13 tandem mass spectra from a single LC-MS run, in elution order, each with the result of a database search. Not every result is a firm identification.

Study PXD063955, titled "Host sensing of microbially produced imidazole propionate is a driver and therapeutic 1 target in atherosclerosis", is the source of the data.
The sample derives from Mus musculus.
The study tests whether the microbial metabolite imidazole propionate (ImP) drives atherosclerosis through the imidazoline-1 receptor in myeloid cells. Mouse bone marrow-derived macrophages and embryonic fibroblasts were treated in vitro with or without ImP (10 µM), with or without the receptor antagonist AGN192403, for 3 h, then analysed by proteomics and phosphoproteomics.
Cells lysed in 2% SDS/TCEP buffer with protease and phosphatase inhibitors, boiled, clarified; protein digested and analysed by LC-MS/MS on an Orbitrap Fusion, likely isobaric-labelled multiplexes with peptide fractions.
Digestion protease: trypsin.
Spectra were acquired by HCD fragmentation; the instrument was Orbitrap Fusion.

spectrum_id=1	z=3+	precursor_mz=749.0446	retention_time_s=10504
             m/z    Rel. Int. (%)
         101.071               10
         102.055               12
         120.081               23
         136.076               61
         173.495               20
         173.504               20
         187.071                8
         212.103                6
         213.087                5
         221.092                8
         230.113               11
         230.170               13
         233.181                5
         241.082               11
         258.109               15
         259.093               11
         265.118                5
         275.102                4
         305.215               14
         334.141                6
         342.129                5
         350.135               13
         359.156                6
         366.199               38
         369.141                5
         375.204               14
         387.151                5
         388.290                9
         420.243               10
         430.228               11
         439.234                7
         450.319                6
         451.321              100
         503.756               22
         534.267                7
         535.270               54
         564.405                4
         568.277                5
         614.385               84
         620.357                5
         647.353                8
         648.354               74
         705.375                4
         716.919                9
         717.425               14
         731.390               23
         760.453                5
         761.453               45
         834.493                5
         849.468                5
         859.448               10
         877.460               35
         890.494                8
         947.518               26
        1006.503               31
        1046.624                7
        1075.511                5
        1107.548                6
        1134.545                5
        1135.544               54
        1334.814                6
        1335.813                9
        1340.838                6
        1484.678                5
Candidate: [TMTpro]-DDITQEEYGEFYK[TMTpro], 99%
Precursor error: +1.6 ppm; Intensity explained: 74%; Protein match: Heat shock protein HSP 90-beta (Hsp90ab1, P11499); Protein positions: 294-306
Peak annotations: y1 (451.32); y2 (614.39); y3 (761.45); y4 (890.49); y5 (947.52); b1 (420.24); b2 (535.27); b3 (648.35); b5 (877.46); b6 (1006.50); b7 (1135.54); b10 (1484.68); b4-18 (731.39); b5-18 (859.45); a3 (620.36); a5 (849.47); a7 (1107.55); int. GE (187.07); int. TQ-18 (212.10); int. YG (221.09); int. TQ (230.11); int. EE-18 (241.08); int. QE (258.11); int. EE (259.09); int. GEF (334.14); int. EYG (350.14); int. TQE (359.16); int. QEE-18 (369.14); int. QEE (387.15); immonium Q (101.07); immonium E (102.06); immonium F (120.08); immonium Y (136.08); intact tag (305.22)

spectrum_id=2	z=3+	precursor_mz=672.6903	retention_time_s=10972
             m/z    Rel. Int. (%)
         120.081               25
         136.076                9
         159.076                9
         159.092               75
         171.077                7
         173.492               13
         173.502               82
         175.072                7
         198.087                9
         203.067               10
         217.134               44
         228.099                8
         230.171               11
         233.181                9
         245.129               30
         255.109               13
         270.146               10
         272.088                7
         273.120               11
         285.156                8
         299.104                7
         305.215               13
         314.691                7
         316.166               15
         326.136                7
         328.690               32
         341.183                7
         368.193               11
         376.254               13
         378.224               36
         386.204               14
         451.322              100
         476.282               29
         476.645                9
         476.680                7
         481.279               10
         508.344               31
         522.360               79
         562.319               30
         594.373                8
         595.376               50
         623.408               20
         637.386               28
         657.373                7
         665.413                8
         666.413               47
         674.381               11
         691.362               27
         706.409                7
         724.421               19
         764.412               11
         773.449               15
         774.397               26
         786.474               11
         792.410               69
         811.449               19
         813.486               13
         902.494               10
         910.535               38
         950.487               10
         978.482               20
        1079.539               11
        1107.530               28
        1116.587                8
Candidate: LGNTISSLFGGGTSSDAK[TMTpro], 90%
Precursor error: -0.3 ppm; Intensity explained: 26%; Protein match: Hypoxia up-regulated protein 1 (Hyou1, Q9JKR6); Protein positions: 577-594
Peak annotations: y1 (451.32); y2 (522.36); y3 (637.39); y4 (724.42); y5 (811.45); b3 (285.16); b4 (386.20); y4-18 (706.41); b4-18 (368.19); b5-18 (481.28); int. GNT-18 (255.11); int. GNT (273.12); immonium F (120.08); intact tag (305.22)

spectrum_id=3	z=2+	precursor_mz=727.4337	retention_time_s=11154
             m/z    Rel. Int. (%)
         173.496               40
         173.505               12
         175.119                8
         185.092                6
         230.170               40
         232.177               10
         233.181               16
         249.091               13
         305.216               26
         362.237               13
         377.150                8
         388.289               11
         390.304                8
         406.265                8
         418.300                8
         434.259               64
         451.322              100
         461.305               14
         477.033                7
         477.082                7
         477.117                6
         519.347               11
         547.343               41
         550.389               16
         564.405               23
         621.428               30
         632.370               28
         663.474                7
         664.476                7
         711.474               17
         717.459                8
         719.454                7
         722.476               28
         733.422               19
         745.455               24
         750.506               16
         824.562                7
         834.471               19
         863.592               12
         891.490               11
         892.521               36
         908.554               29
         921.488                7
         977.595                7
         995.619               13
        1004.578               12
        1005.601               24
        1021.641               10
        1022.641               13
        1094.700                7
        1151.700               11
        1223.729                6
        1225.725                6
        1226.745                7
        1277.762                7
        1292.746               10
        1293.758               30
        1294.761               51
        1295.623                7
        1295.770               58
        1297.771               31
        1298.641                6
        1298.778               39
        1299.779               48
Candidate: TM[Oxidation]QTLLSLVK[TMTpro], 90%
Precursor error: -1.2 ppm; Intensity explained: 17%; Protein match: Hypoxanthine-guanine phosphoribosyltransferase (Hprt1, P00493); Protein positions: 142-151
Peak annotations: y1 (451.32); y2 (550.39); y3 (663.47); y4 (750.51); y5 (863.59); b2 (249.09); b3 (377.15); b2-64 (185.09); intact tag (305.22)

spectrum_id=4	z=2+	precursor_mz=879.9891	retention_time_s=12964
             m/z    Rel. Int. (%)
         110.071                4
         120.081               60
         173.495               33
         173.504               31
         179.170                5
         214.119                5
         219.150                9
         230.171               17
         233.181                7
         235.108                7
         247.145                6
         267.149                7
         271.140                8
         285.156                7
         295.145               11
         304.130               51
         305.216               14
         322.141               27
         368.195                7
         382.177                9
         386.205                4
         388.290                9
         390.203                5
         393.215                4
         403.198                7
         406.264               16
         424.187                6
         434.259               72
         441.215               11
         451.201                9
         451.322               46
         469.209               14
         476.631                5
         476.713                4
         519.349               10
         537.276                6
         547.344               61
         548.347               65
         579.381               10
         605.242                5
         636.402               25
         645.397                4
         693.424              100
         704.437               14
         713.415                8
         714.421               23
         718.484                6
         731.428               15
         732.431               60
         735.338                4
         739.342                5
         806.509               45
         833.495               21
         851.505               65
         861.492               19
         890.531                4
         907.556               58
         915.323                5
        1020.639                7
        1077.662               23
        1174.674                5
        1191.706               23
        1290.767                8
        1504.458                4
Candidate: SSFFVNGLTLGGQK[TMTpro], 99%
Precursor error: -0.0 ppm; Intensity explained: 50%; Protein match: Profilin-1 (Pfn1, P62962); Protein positions: 57-70
Peak annotations: y1 (451.32); y2 (579.38); y3 (636.40); y4 (693.42); y5 (806.51); y6 (907.56); y7 (1020.64); y8 (1077.66); y9 (1191.71); y10 (1290.77); b3 (322.14); b4 (469.21); b7 (739.34); y6-17 (890.53); y9-17 (1174.67); b3-18 (304.13); b4-18 (451.20); a4 (441.22); int. VN (214.12); int. FV-28 (219.15); int. SF (235.11); int. FV (247.15); int. FF-28 (267.15); int. VNG (271.14); int. NGL (285.16); int. FF (295.15); int. SFF (382.18); int. NGLT (386.21); immonium F (120.08); intact tag (305.22)

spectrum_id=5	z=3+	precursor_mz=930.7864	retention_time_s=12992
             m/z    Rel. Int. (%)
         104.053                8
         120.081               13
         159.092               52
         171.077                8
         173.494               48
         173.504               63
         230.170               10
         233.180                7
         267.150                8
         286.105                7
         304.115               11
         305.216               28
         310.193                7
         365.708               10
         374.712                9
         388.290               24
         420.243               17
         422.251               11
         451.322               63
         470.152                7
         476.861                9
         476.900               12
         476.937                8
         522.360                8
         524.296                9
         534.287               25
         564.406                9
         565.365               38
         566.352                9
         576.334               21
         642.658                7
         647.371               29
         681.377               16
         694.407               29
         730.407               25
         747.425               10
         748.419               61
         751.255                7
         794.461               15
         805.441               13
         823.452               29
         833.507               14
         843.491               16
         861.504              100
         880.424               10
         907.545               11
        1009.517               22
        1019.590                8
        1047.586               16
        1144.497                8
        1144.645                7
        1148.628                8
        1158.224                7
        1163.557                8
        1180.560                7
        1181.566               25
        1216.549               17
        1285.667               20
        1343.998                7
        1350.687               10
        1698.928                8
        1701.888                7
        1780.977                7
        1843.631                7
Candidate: [TMTpro]-DNLTLWTSDMQGDGEEQ[Deamidated]NK[TMTpro], 85% / [TMTpro]-DNLTLWTSDMQGDGEEQN[Deamidated]K[TMTpro], 15%
Precursor error: +2.2 ppm; Intensity explained: 58%; Protein match: 14-3-3 protein epsilon (Ywhae, P62259); Protein positions: 226-244
Peak annotations for the first candidate: y1 (451.32); y2 (565.37); y3 (694.41); y4 (823.45); y6 (1009.52); y8 (1181.57); b1 (420.24); b2 (534.29); b3 (647.37); b4 (748.42); b5 (861.50); b6 (1047.59); b7 (1148.63); b9 (1350.69); y4-18 (805.44); y8-18 (1163.56); b4-18 (730.41); b5-18 (843.49); a5 (833.51); a6 (1019.59); int. TSD-18 (286.11); int. TSD (304.12); immonium M (104.05); immonium W (159.09); intact tag (305.22)

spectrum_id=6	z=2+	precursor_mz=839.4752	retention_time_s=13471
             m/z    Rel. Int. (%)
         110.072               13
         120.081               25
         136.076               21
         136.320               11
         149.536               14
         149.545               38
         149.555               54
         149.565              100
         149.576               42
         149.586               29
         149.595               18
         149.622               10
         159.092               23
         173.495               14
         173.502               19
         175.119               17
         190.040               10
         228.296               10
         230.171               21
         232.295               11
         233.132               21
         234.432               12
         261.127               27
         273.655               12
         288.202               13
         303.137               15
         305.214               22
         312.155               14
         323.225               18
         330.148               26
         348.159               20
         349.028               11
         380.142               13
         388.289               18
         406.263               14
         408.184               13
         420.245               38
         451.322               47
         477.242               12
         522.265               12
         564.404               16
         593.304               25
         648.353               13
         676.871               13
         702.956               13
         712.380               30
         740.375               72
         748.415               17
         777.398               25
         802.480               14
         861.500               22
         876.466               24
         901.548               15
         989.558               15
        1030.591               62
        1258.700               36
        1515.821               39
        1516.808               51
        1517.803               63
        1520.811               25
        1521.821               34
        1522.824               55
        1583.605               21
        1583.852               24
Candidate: [TMTpro]-DIDEIVLVGGSTR, 60% / [TMTpro]-DIDEVILVGGSTR, 25% / none of these, 15%
Peak annotations for the first candidate: y1 (175.12); y5 (477.24); y9 (901.55); y10 (1030.59); b1 (420.25); b3 (648.35); b4 (777.40); b6 (989.56); intact tag (305.21)

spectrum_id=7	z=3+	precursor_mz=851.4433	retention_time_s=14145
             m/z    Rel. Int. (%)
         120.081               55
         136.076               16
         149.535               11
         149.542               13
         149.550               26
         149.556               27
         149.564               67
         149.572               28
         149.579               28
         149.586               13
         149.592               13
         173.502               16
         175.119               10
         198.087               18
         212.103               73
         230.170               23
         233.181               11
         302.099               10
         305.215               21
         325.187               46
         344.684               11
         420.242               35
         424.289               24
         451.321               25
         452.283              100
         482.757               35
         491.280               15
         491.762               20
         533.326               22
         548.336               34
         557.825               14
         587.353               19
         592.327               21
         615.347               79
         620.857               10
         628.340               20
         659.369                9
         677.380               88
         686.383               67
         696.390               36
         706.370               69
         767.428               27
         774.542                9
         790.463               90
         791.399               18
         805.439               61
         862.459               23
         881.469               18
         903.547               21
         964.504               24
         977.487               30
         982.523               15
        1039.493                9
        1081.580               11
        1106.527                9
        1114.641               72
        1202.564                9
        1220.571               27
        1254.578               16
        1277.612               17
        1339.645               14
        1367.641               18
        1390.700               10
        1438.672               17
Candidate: [TMTpro]-DATNVGDEGGFAPNILEN[Ammonia-loss]K[TMTpro], 75% / none of these, 25%
Peak annotations: y1 (451.32); y2 (548.34); y3 (677.38); y4 (790.46); y5 (903.55); y7 (1114.64); y7(2+) (557.83); b1 (420.24); b2 (491.28); b3 (592.33); b4 (706.37); b5 (805.44); b6 (862.46); b7 (977.49); b8 (1106.53); b10 (1220.57); b11 (1367.64); b12 (1438.67); y3-18 (659.37); y10-18(2+) (686.38); b10-18 (1202.56); a11 (1339.65); int. PN (212.10); int. GDE (302.10); int. PNI (325.19); immonium F (120.08); intact tag (305.22)

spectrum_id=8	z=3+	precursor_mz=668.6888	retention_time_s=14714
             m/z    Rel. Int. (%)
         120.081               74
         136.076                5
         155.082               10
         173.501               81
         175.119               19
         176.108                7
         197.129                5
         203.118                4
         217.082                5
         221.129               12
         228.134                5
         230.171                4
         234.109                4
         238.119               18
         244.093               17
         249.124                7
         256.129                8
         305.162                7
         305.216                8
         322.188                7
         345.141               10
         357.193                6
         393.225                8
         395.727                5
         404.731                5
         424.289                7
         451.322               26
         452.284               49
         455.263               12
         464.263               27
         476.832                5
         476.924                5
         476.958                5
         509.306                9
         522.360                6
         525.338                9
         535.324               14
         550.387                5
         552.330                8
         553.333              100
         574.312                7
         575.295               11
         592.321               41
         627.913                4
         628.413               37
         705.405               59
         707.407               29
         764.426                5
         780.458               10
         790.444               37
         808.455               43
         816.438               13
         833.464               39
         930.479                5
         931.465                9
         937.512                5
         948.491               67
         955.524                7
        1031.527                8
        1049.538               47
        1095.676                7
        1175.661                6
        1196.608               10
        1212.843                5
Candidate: [TMTpro]-FTPGTFTN[Deamidated]QIQAAFR, 99%
Precursor error: +0.4 ppm; Intensity explained: 75%; Protein match: Small ribosomal subunit protein uS2 (Rpsa, P14206); Protein positions: 103-117
Peak annotations: y1 (175.12); y2 (322.19); y3 (393.23); y4 (464.26); y5 (592.32); y6 (705.41); y7 (833.46); y8 (948.49); y9 (1049.54); y10 (1196.61); b1 (452.28); b2 (553.33); b4 (707.41); b5 (808.46); b6 (955.52); y2-17 (305.16); y5-17 (575.30); y7-17 (816.44); y8-17 (931.47); y9-18 (1031.53); b2-18 (535.32); b5-18 (790.44); b6-18 (937.51); a1 (424.29); a2 (525.34); a5 (780.46); int. PG (155.08); int. TN[Deamidated] (217.08); int. TF-28 (221.13); int. TPG-18 (238.12); int. N[Deamidated]Q (244.09); int. TF (249.12); int. TPG (256.13); int. TN[Deamidated]Q (345.14); immonium F (120.08); intact tag (305.22)

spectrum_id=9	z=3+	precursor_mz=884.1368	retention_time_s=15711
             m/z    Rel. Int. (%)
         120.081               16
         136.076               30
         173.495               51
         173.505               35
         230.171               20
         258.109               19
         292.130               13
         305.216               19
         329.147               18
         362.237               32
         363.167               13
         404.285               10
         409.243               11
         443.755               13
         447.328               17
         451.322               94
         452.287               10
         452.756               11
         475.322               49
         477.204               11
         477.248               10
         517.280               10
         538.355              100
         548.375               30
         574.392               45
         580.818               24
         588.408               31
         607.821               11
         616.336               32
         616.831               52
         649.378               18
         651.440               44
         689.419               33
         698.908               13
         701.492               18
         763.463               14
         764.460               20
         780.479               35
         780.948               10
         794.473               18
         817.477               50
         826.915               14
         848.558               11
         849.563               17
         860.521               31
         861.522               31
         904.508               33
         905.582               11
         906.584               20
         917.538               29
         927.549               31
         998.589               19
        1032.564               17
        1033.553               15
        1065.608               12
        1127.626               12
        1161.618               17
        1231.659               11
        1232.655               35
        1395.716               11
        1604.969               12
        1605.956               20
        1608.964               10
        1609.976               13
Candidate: [TMTpro]-GIVDQSQ[Deamidated]QAYQEAFEISK[TMTpro], 95%
Precursor error: +3.9 ppm; Intensity explained: 53%; Protein match: 14-3-3 protein zeta/delta (Ywhaz, P63101); Protein positions: 140-157
Peak annotations: y1 (451.32); y2 (538.36); y3 (651.44); y4 (780.48); y5 (927.55); y6 (998.59); y7 (1127.63); b1 (362.24); b2 (475.32); b3 (574.39); b4 (689.42); b5 (817.48); b6 (904.51); b7 (1033.55); b8 (1161.62); b9 (1232.66); b10 (1395.72); y4-17 (763.46); a2 (447.33); int. Q[Deamidated]Q (258.11); int. YQ (292.13); int. Q[Deamidated]QA (329.15); int. QAY (363.17); int. EAFE (477.20); immonium F (120.08); immonium Y (136.08); intact tag (305.22)

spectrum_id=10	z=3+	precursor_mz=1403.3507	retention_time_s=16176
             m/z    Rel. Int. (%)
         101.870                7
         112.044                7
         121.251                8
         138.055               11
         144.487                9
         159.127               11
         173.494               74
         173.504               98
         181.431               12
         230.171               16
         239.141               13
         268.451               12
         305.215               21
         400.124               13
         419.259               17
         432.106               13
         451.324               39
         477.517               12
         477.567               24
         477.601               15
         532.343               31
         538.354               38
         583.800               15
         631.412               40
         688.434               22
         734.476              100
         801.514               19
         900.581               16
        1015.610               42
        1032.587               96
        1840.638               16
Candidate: [TMTpro]-GGLVGLVDYPDDDEDDDEDEDK[TMTpro]EDTLPVSK[TMTpro] at M+1, 90%
Intensity explained: 44%; Protein match: Serine/threonine-protein phosphatase 4 regulatory subunit 3A (Ppp4r3a, Q6P2K6); Protein positions: 785-814
Peak annotations: y1 (451.32); y2 (538.35); y4 (734.48); b2 (419.26); b3 (532.34); b4 (631.41); b5 (688.43); b6 (801.51); b7 (900.58); b8 (1015.61); intact tag (305.22)

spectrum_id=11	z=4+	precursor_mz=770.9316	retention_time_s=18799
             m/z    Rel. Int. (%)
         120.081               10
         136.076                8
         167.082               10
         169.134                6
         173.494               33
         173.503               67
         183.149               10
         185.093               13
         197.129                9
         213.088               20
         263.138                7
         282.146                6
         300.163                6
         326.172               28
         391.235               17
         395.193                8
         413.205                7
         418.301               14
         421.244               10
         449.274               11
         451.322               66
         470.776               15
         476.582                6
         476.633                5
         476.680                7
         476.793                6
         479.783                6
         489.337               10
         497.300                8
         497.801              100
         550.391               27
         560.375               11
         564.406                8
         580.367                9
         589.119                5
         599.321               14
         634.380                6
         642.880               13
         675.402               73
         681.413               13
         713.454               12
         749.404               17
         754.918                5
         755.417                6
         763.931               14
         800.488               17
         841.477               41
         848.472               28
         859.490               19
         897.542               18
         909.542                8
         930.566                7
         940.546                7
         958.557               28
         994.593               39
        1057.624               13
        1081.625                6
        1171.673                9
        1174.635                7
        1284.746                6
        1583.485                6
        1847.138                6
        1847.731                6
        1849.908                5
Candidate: [TMTpro]-LAADPSVVNLGQGFPDISPPSYVK[TMTpro] at M+1, 99%
Intensity explained: 62%; Protein match: Kynurenine--oxoglutarate transaminase 3 (Kyat3, Q71RI9); Protein positions: 60-83
Peak annotations: y1 (451.32); y2 (550.39); y3 (713.45); y4 (800.49); y5 (897.54); y5(2+) (449.27); y6 (994.59); y6(2+) (497.80); y7 (1081.63); b1 (418.30); b2 (489.34); b3 (560.38); b4 (675.40); b6 (859.49); b7 (958.56); b8 (1057.62); b9 (1171.67); b10 (1284.75); b6-18 (841.48); b7-18 (940.55); a7 (930.57); int. PS-18 (167.08); int. PS (185.09); int. DP (213.09); int. YV (263.14); int. SPP (282.15); int. PDI (326.17); int. PDIS (413.21); immonium F (120.08); immonium Y (136.08)

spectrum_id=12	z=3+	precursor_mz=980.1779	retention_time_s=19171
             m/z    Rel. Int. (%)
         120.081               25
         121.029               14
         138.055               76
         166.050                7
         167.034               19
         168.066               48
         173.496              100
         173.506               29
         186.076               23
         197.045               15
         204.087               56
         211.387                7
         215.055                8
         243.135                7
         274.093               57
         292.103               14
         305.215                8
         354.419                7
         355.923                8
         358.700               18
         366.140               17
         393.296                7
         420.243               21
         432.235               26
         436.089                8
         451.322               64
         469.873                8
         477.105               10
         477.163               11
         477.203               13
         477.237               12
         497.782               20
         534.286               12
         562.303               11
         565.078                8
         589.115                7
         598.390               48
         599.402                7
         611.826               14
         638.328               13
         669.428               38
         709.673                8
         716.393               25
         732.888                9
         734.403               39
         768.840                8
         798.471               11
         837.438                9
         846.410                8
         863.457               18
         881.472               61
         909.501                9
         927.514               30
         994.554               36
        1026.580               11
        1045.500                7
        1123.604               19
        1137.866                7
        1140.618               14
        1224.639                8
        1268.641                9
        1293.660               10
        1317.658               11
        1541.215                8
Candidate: [TMTpro]-N[Deamidated]NLSFIETSALDSTNVEEAFK[TMTpro], 95%
Precursor error: +0.5 ppm; Intensity explained: 42%; Protein match: Ras-related protein Rab-11B (Rab11b, P46638); Protein positions: 146-166
Peak annotations: y1 (451.32); y2 (598.39); y3 (669.43); y4 (798.47); y5 (927.51); y6 (1026.58); y7 (1140.62); b1 (420.24); b2 (534.29); b4 (734.40); b5 (881.47); b6 (994.55); b7 (1123.60); b8 (1224.64); y5-18 (909.50); y7-17(2+) (562.30); b4-18 (716.39); b5-18 (863.46); b9-18 (1293.66); int. EEAF (477.20); int. SFIE (477.24); immonium F (120.08); intact tag (305.22)

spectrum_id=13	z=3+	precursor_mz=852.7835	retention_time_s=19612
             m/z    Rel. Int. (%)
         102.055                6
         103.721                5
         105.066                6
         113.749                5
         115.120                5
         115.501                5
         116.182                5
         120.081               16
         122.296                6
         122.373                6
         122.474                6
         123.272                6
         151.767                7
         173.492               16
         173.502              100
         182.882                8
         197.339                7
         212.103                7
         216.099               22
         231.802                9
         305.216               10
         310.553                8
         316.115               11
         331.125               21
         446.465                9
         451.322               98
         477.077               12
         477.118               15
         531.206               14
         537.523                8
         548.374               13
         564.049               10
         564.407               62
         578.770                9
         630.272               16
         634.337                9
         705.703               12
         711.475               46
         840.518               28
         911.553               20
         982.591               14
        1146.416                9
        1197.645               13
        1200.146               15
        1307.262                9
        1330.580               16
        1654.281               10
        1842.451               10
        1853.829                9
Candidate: SQDAEVGDGTTSVTLLAAEFLK[TMTpro], 90%
Precursor error: -0.2 ppm; Intensity explained: 51%; Protein match: T-complex protein 1 subunit eta (Cct7, P80313); Protein positions: 85-106
Peak annotations: y1 (451.32); y2 (564.41); y3 (711.48); y4 (840.52); y5 (911.55); y6 (982.59); b2 (216.10); b3 (331.13); b5 (531.21); b6 (630.27); b14-18 (1330.58); int. DAE (316.12); immonium E (102.06); immonium F (120.08); intact tag (305.22)